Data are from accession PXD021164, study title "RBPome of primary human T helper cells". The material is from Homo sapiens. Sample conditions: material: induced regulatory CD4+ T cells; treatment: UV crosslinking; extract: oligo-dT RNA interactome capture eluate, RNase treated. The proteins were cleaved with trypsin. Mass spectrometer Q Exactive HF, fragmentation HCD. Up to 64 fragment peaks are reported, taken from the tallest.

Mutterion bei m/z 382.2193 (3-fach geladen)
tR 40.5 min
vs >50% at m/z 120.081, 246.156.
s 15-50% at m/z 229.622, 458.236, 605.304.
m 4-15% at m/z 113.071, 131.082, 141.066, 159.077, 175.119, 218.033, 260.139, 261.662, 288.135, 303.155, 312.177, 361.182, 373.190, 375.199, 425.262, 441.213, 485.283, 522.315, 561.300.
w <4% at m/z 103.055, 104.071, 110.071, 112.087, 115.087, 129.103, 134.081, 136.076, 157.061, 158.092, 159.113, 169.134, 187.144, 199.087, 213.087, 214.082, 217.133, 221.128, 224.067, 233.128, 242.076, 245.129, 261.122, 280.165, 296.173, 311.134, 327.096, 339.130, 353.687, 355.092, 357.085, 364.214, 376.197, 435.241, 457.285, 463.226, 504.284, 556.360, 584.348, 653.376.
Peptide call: unassigned